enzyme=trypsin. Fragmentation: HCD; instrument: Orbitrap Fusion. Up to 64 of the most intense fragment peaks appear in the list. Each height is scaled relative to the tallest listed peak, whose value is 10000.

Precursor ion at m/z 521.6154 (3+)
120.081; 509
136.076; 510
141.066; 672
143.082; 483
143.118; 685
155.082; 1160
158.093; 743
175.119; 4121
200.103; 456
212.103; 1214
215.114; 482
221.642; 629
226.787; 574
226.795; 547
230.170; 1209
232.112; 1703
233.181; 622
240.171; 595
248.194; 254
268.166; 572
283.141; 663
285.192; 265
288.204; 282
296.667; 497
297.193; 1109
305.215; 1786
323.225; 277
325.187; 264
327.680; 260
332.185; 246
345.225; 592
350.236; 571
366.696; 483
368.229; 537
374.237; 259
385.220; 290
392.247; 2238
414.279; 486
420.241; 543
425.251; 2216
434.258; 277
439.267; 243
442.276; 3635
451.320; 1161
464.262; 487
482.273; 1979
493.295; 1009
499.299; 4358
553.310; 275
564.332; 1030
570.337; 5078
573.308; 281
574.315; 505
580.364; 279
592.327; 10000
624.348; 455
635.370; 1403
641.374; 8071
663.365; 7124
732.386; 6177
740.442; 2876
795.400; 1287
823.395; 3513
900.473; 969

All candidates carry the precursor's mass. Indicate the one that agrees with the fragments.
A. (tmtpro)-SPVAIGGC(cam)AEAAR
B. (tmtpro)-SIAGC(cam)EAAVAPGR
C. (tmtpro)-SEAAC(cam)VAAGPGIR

C. A count of matched b and y ions gives 2 for A, 5 for B and 14 for C.

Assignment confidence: very strong
Fragment assignments: 592.327: b3; 641.374: y7; 663.365: b4; 570.337: y6; 499.299: y5; 175.119: y1; 442.276: y4; 823.395: b5; 740.442: y8; 392.247: b1; 425.251: y4-NH3; 482.273: y5-NH3; 305.215: tag ion; 635.370: a4; 795.400: a5; 212.103: internal-GPG; 155.082: internal-GP; 564.332: a3; 493.295: a2; 900.473: y9; 158.093: y1-NH3; 283.141: internal-AGPG; 221.642: y4++; 345.225: y3; 268.166: internal-PGI; 574.315: b3-H2O; 143.082: internal-AA; 200.103: internal-AAG; 624.348: y7-NH3; 288.204: y2; 553.310: y6-NH3; 325.187: internal-GPGI